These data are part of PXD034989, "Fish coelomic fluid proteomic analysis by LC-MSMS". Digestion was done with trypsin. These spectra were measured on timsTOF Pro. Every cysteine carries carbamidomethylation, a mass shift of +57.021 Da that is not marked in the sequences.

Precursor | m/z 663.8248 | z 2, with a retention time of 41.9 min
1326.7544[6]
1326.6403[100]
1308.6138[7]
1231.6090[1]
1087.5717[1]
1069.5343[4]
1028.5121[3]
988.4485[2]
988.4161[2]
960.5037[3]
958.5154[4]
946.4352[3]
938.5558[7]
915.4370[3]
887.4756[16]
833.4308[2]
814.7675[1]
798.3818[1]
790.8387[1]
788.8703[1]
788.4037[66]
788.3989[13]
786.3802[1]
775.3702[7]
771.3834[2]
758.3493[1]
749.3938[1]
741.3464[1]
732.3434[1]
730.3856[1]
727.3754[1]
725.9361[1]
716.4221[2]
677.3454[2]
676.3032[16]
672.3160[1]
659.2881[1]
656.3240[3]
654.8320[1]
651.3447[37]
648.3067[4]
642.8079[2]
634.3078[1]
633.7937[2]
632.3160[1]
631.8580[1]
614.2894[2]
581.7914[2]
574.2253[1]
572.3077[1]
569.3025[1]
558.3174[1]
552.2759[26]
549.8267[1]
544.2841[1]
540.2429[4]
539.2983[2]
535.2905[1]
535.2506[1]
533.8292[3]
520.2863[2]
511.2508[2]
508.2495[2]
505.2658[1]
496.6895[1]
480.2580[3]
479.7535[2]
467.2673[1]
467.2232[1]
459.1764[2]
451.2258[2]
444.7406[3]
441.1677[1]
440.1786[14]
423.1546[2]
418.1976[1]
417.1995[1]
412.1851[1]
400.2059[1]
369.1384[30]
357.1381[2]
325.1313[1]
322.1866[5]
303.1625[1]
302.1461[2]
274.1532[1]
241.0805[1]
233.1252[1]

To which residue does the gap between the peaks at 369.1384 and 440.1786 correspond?
Observed difference: 71.0402. Matching residue: alanine (A). Residue mass: 71.0371.

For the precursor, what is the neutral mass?
1325.635 Da, from (m/z − 1.00728) × 2.

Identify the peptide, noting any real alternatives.
(-17.03)-QEQAVHVTEFR (confidence 99%)

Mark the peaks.
b2 241.0805
y2 322.1866
b3 369.1384
b4-NH3 423.1546
b4 440.1786
y3 451.2258
int(HVTE) 467.2232
y8^2 479.7535
y4-NH3 535.2506
y4 552.2759
y5-NH3 634.3078
a6 648.3067
y5 651.3447
precursor-H2O^2 654.8320
b6-NH3 659.2881
b6 676.3032
b7-NH3 758.3493
y6-NH3 771.3834
b7 775.3702
y6 788.4037
y7 887.4756
y8 958.5154
b9-NH3 988.4485
y9-NH3 1069.5343
precursor 1326.6403